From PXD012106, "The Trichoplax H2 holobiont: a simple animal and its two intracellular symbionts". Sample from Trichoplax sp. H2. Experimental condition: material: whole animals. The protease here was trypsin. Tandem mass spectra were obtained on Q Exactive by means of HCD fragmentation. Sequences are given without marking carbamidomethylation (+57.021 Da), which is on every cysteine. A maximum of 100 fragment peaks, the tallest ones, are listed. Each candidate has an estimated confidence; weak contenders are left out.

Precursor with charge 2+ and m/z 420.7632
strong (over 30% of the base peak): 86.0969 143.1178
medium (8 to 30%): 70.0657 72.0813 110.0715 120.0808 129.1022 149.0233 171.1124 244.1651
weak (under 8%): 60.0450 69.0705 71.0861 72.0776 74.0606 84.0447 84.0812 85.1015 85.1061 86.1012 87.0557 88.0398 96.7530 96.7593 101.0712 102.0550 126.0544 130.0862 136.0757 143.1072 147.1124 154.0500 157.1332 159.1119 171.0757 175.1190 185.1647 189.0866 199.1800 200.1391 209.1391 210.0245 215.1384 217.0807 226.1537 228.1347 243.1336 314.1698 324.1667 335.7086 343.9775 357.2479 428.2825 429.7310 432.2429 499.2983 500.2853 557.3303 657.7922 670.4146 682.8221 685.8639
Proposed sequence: AVIEALPK [99%]
Chemical formula: C39H69N9O11; Calculated monoisotopic mass: 839.5117 Da; Protein: rRNA-processing protein EBP2 (TRIADDRAFT_57829, B3S1N8); Precursor neutral mass: 839.512 Da
What each peak is: 70.0657 is imm(P), 72.0813 is imm(V), 84.0447 is imm(E-H2O), 84.0812 is imm(K-NH3), 86.0969 is imm(L/I), 102.0550 is imm(E), 129.1022 is y1-H2O, 130.0862 is y1-NH3, 143.1178 is a2, 147.1124 is y1, 171.1124 is b2, 215.1384 is int. IE-CO, 226.1537 is y2-H2O, 243.1336 is int. IE, 244.1651 is y2, 314.1698 is int. IEA, 335.7086 is y6^2, 357.2479 is y3, 428.2825 is y4, 557.3303 is y5, 670.4146 is y6